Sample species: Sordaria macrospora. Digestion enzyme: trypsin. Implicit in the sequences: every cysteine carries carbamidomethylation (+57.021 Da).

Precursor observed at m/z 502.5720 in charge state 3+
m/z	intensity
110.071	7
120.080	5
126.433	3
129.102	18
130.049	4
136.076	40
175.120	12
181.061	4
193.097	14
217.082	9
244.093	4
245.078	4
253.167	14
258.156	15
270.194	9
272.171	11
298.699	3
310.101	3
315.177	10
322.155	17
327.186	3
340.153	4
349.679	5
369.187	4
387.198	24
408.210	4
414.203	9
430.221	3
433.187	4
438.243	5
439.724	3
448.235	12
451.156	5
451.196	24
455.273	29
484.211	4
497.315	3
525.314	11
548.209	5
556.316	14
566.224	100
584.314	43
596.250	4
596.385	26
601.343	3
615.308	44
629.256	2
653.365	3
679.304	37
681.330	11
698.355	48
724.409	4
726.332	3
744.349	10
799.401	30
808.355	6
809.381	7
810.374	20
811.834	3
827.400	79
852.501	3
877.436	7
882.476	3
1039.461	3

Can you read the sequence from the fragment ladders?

Converting the precursor at m/z 502.5720 (3+) to neutral mass gives 1504.694 Da.

Stepping through the y ions from the C-terminus, beginning from water plus a proton (19.018):
y1 175.120: +156.102 = R
y2 322.155: +147.035 = M(+15.99)
y3 451.196: +129.041 = E
y4 566.224: +115.028 = D
y5 679.304: +113.080 = L/I
y6 808.355: +129.051 = E
Intact peptide (MH+) less the final y ion: 697.35 = a stretch that the mass alone does not identify

b ions read from the N-terminal end; the starting point is a proton (1.007):
b2 270.194: +269.187 = possibly L/I + R
b4 455.273: +185.079 = possibly A + N, or G + Q
b5 584.314: +129.041 = E
b6 698.355: +114.041 = N
b7 827.400: +129.045 = E

These singly charged ions give only part of the sequence: {269.187}{185.079}ENELDEM[Oxidation]R. Each L may be isoleucine.

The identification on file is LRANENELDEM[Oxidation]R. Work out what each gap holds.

LR accounts for the 269.187 gap (calc. 269.185).
AN accounts for the 185.079 gap (calc. 185.080).
Its calculated mass is 1504.694 Da, and the precursor gives 1504.694.

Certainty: secure, 99%
Peaks accounted for: y1 at 175.120 | y2 at 322.155 | y3 at 451.196 | y4 at 566.224 | y5 at 679.304 | y5++ at 340.153 | y6 at 808.355 | b2 at 270.194 | b4 at 455.273 | b5 at 584.314 | b6 at 698.355 | b6++ at 349.679 | b7 at 827.400 | b7++ at 414.203 | y2-CH4SO at 258.156 | y3-CH4SO at 387.198 | y3-H2O at 433.187 | y4-H2O at 548.209 | y5-CH4SO at 615.308 | y6-CH4SO at 744.349 | b2-NH3 at 253.167 | b4-NH3 at 438.243 | b6-NH3 at 681.330 | b7-H2O at 809.381 | b7-NH3 at 810.374 | a5 at 556.316 | a7 at 799.401 | internal-DE-CO at 217.082 | internal-NE at 244.093 | internal-DE at 245.078
Apparently also in the isolation window: RSAPIQANAPVKPR (3+, m/z 502.29): y2 at 272.171 | b3 at 315.177 | b5 at 525.314 | y5 at 596.385 | b7 at 724.409 | y8 at 852.501